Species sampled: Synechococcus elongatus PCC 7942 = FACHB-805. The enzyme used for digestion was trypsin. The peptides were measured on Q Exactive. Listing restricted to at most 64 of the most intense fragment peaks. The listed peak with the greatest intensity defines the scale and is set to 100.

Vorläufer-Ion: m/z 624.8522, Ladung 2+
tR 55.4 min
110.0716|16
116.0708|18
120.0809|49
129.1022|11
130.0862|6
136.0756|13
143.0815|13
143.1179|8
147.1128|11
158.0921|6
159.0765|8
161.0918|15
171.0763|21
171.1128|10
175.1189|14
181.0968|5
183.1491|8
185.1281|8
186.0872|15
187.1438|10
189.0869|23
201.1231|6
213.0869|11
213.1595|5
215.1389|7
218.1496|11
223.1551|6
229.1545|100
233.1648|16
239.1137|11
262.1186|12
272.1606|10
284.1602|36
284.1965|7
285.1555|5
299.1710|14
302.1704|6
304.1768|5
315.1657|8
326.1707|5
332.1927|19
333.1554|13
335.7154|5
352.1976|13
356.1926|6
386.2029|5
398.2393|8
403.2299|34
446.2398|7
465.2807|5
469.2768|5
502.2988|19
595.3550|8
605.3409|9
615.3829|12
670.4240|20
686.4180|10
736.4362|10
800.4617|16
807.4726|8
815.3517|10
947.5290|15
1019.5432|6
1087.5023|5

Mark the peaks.
147.1128 → y1 +K
218.1496 → y2 +A
332.1927 → y3 +N
403.2299 → y4 +A
502.2988 → y5 +V
615.3829 → y6 +L
686.4180 → y7 +A
800.4617 → y8 +N
947.5290 → y9 +F
189.0869 → b2 +ST
302.1704 → b3 +L
129.1022 → y1-H2O
130.0862 → y1-NH3
201.1231 → y2-NH3
315.1657 → y3-NH3
386.2029 → y4-NH3
171.0763 → b2-H2O
284.1602 → b3-H2O
161.0918 → a2
284.1965 → internal ALV
285.1555 → internal VAN
299.1710 → internal NAL
333.1554 → internal FNA
356.1926 → internal VANA
398.2393 → internal NALV
446.2398 → internal LFNA
120.0809 → Imm-F

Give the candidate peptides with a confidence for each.
  STLFNALVANAK (very high, 99%)

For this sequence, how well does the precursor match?
The theoretical value, m/z 624.8510, yields a relative error of +2.0 ppm.

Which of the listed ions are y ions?
y1, y2, y3, y4, y5, y6, y7, y8 and y9.